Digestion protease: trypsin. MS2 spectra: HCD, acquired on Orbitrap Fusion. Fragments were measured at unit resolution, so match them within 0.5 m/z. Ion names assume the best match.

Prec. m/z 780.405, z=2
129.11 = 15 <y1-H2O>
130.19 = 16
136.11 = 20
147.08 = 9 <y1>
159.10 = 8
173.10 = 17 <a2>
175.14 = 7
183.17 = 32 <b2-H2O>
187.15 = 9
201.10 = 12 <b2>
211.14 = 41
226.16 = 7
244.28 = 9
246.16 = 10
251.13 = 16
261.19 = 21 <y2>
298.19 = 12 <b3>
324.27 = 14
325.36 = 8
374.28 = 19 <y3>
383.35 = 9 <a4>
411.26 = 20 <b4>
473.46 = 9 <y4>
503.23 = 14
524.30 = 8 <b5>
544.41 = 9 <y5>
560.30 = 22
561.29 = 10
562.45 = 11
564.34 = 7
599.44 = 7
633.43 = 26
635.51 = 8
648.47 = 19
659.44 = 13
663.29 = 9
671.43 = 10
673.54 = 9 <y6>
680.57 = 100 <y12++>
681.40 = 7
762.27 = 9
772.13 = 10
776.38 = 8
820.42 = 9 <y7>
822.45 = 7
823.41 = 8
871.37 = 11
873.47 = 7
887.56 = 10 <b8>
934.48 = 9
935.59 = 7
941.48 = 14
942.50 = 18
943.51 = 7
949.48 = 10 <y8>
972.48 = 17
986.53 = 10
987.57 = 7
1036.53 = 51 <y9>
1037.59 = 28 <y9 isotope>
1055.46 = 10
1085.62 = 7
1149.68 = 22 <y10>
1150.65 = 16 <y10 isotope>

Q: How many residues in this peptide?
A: Its length is 14 residues.

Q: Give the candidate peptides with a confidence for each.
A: AEPLISEM(ox)EAVINK
Certainty: 99%